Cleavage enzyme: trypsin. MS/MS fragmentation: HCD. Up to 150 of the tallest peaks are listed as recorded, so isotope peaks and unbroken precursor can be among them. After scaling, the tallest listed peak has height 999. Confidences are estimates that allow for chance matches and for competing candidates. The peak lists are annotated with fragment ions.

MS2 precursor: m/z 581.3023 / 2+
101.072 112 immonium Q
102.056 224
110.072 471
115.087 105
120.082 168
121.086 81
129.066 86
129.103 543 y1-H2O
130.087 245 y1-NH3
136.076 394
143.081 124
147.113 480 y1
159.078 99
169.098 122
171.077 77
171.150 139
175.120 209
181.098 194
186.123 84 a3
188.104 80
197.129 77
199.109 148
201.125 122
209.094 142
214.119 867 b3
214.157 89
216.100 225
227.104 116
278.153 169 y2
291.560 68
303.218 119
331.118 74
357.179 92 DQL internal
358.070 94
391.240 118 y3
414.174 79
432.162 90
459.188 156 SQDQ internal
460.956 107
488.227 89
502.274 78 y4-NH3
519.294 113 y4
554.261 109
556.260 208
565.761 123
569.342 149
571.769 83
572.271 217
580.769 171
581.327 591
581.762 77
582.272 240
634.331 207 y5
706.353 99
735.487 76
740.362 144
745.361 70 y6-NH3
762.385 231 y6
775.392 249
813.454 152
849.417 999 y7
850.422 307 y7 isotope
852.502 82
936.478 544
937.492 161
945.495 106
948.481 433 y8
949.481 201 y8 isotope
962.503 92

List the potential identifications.
GGVVSQDQLMK (secure)

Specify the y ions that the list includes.
y1, y2, y3, y4, y5, y6, y7 and y8.

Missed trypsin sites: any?
No, none.

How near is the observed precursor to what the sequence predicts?
The theoretical m/z is 581.3003, which gives an error of +3.5 ppm.

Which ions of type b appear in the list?
b3.